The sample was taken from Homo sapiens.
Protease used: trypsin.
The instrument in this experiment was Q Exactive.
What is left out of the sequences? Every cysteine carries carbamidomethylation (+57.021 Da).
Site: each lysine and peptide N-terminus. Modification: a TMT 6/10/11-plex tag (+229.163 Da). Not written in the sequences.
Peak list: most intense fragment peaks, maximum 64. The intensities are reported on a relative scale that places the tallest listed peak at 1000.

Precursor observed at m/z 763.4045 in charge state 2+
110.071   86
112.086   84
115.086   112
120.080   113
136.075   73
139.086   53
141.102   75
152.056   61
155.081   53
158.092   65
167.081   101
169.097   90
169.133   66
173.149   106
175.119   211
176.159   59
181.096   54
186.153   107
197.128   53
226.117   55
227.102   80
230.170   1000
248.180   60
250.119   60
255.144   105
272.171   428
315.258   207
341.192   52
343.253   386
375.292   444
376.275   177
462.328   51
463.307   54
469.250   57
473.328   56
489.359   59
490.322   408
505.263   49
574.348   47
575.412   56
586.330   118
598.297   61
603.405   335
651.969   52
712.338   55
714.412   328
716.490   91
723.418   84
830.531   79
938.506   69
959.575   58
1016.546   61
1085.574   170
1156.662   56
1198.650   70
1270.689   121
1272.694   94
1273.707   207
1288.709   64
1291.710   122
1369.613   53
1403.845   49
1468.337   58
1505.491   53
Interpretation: LFLINEQS(+79.97)PR, probability 0.99
Modified residues: phosphorylation on S8; Theoretical neutral mass: 1524.7904 Da; Precursor error: +2.6 ppm; Matched intensity: 56%; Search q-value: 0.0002; Protein: Nucleolus and neural progenitor protein (NEPRO, Q6NW34); Residues: 258-267; Protein's organism: Homo sapiens; Precursor neutral mass: 1524.794 Da; Order not fixed by the main ion series: Q7-S8
Annotation: imm. R-NH3 (112.086) | imm. F (120.080) | y1-NH3 (158.092) | y1 (175.119) | intact tag (230.170) | y2-NH3 (255.144) | y2 (272.171) | a1 (315.258) | y3-H3PO4 (341.192) | b1 (343.253) | a2 (462.328) | y4-H3PO4 (469.250) | b2 (490.322) | a3 (575.412) | y5-H3PO4 (598.297) | b3 (603.405) | y6-H3PO4 (712.338) | parent-H3PO4++ (714.412) | b4 (716.490) | b5 (830.531) | y8-H3PO4 (938.506) | b6 (959.575) | y9-H3PO4 (1085.574) | b8-H3PO4 (1156.662)